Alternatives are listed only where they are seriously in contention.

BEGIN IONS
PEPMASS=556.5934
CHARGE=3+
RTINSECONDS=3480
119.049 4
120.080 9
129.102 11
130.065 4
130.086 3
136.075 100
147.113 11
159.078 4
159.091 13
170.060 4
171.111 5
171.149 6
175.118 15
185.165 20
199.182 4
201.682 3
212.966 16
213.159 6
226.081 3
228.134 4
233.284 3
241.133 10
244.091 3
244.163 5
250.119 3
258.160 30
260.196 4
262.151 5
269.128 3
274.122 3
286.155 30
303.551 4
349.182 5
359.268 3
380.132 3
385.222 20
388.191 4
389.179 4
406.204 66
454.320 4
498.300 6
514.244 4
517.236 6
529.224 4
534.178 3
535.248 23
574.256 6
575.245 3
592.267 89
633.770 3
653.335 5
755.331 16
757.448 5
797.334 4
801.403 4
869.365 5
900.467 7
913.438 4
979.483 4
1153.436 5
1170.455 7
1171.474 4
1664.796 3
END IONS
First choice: WVVIGDENYGEGSSR
Assignment confidence: very high, 99%
Elemental formula: C72H106N20O26
Theoretical neutral mass: 1666.7587 Da
Backbone bonds with an ion: 11 of 14
Source protein: Aconitate hydratase, mitochondrial (ACO2, P20004)
Position in protein: 657-671
Taxon: Bos taurus
Measured neutral mass: 1666.758 Da
Residues whose order the peaks leave open: W1-V2, G5-E7
Peak labels: 136.08 (immonium Y) | 159.09 (immonium W) | 171.11 (int. IG) | 175.12 (y1) | 185.17 (int. VI-CO) | 213.16 (int. VI) | 226.08 (int. EN-H2O) | 244.09 (int. EN) | 258.16 (a2) | 262.15 (y2) | 286.16 (b2) | 349.18 (y3) | 385.22 (b3) | 388.19 (y4-H2O) | 389.18 (y4-NH3) | 406.20 (y4) | 498.30 (b4) | 517.24 (y5-H2O) | 535.25 (y5) | 574.26 (y6-H2O) | 575.25 (y6-NH3) | 592.27 (y6) | 633.77 (y12-NH3++) | 755.33 (y7) | 869.37 (y8) | 913.44 (b8) | 1153.44 (y11-NH3) | 1170.46 (y11)

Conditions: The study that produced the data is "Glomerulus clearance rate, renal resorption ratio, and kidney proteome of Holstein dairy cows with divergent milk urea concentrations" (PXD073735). This one is from Bos taurus. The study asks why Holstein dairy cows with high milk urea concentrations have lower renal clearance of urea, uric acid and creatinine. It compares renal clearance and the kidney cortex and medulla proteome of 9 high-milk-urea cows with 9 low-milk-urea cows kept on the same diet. The sample: strain: German Holstein; material: kidney cortex and medulla; medium: total mixed ration, 15% crude protein. Digestion of the proteins employed trypsin. Instrument = Q Exactive HF.